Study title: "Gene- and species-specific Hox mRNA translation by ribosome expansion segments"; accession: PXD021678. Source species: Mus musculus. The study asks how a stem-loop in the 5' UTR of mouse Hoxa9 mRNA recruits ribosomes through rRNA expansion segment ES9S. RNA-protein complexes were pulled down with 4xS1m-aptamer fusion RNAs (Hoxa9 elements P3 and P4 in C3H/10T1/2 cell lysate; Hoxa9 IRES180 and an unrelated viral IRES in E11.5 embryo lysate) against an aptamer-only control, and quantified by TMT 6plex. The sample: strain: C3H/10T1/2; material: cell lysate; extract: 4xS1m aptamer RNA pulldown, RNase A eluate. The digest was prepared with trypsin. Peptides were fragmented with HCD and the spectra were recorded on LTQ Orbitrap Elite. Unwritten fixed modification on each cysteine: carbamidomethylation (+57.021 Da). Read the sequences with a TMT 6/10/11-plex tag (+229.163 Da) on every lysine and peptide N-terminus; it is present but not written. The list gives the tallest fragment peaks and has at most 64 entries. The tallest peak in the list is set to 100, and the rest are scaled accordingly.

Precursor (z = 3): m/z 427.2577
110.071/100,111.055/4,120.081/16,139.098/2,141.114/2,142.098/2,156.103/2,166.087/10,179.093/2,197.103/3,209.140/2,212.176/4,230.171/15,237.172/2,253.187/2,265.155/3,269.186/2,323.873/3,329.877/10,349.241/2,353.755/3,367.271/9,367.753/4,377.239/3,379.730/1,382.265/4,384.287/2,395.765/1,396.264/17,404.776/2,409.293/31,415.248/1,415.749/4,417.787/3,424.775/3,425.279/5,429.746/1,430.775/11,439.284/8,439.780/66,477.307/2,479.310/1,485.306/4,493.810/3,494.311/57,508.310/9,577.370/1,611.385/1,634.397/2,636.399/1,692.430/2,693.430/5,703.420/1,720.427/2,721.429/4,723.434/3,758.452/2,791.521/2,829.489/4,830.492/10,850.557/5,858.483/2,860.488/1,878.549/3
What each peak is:
110.071  H immonium
120.081  F immonium
166.087  y1
230.171  cleaved tag
265.155  y2
349.241  a1
367.753  b2^2
377.239  b1
396.264  b3^2
430.775  b4-H2O^2
439.780  b4^2
508.310  b5^2
791.521  b3
850.557  a4
878.549  b4
Assignment: FKGSHVF (0.95)
Modifications: only the fixed ones
Precursor mass error: +1.7 ppm
Matched intensity: 54%
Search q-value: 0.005
From protein: Lupus La protein homolog (Ssb, P32067)
Location: 339-345
Organism: Mus musculus
Precursor neutral mass: 1278.751 Da
Termini: one end was not made by the enzyme
Order not fixed by the main ion series: none